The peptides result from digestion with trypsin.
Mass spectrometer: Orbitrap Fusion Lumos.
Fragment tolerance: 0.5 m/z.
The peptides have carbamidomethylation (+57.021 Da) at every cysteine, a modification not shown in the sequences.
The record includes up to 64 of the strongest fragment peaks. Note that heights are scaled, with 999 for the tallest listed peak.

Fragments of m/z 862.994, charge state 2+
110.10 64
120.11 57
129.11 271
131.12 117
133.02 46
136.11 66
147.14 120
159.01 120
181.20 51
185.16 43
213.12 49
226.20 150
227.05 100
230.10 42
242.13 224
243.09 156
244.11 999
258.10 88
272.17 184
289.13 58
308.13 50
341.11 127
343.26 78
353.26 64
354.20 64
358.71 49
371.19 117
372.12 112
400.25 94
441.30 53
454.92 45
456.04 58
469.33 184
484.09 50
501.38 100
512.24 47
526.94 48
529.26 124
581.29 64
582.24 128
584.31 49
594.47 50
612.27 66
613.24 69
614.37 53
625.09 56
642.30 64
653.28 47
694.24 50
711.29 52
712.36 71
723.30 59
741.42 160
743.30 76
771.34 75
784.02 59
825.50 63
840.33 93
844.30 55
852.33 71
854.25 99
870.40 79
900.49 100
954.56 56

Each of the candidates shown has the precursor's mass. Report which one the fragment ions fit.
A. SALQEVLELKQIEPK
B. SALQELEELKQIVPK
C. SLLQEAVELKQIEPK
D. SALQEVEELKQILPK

Answer: B

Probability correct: 99%
Ion assignments: y2 or a3 244.11; y1-H2O 129.11; b3 272.17; b13²⁺ 741.42; y2-H2O 226.20; b5 529.26; b2 159.01; y1 147.14; a2 131.12; b8 900.49; a5 501.38; precursor-H2O²⁺ 854.25; b4 400.25; y3 343.26; b7 771.34; y6 712.36; b6 642.30; y7 825.50; y13²⁺ 784.02; y8 954.56; y5 584.31; b5-NH3 512.24